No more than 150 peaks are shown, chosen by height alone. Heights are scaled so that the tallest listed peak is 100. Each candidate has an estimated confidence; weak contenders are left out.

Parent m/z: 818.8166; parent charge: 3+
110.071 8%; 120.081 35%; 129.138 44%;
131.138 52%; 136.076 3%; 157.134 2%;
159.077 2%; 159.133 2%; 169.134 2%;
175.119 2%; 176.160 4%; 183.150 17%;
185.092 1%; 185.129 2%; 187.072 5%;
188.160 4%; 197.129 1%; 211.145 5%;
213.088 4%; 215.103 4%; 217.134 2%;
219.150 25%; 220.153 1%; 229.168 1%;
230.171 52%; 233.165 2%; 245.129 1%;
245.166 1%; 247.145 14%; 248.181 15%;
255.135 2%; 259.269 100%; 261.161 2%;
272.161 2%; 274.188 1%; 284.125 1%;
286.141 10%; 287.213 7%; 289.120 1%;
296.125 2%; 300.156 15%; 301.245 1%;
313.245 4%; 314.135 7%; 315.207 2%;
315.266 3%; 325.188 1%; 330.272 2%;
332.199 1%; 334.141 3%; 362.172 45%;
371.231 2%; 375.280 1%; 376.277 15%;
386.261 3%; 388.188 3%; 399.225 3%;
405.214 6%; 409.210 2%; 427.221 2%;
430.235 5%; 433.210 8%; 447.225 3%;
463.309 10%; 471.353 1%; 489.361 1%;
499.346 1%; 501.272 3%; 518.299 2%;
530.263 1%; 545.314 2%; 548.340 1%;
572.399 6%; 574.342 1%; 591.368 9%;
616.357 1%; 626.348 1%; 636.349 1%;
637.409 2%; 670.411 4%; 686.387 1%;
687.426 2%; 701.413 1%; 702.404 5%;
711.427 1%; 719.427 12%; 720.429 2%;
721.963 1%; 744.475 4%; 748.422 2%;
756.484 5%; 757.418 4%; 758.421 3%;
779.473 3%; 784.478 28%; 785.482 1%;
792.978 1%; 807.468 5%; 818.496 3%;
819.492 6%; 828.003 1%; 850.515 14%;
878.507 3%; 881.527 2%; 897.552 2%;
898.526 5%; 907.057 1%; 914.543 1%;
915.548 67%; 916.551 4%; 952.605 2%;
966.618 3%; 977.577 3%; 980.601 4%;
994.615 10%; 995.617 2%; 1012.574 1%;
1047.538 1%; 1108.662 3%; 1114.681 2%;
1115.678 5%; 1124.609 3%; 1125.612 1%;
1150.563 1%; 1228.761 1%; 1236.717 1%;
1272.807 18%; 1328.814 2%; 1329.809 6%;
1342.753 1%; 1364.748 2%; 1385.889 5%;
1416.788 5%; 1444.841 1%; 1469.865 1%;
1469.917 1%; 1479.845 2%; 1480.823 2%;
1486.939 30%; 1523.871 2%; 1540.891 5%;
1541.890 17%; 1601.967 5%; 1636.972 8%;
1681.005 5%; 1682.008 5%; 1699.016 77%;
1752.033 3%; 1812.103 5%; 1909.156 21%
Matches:
  FVDALPIPDTLK[TMT6plex]PVQQSK[TMT6plex], probability 99%
Calculated mass: 2453.4299 Da
Cleavages seen: 15 of 17
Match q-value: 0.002
Protein's organism: Bacillus subtilis
Neutral mass: 2453.428 Da
Assigned peaks:
120.081: immonium F
129.138: reporter
131.138: reporter
157.134: internal AL-28
159.077: internal DA-28
169.134: internal PV-28
183.150: internal LP-28
185.092: internal PD-28
185.129: internal AL
187.072: internal DA
197.129: internal PV
211.145: internal LP
213.088: internal PD
215.103: internal VD
219.150: a_2
220.153: a_2 isotope
230.171: cleaved tag
247.145: b_2
286.141: internal VDA
296.125: internal PDT-18
300.156: internal DAL
314.135: internal PDT
325.188: internal PVQ
362.172: b_3
376.277: y_1
399.225: internal VDAL
405.214: a_4
427.221: internal IPDT
433.210: b_4
463.309: y_2
471.353: internal LK[TMT6plex]
572.399: internal TLK[TMT6plex]
574.342: y_3-17
591.368: y_3
687.426: internal DTLK[TMT6plex]
701.413: y_4-18
702.404: y_4-17
719.427: y_4
720.429: y_4 isotope
784.478: internal PDTLK[TMT6plex]
785.482: internal PDTLK[TMT6plex] isotope
792.978: y_10-17^2+
881.527: internal PDTLK[TMT6plex]P
898.526: y_6-17
915.548: y_6
916.551: y_6 isotope
1272.807: y_7
1385.889: y_8
1469.917: y_9-17
1486.939: y_9
1601.967: y_10
1681.005: y_11-18
1682.008: y_11-18 isotope
1699.016: y_11
1812.103: y_12
1909.156: y_13

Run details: The analysed material came from Bacillus subtilis PY79. Experimental condition: strain: PY79; material: mature spores; extract: high pH reversed-phase peptide fraction; fraction: 6. Proteolysis: trypsin. Measured on Orbitrap Fusion.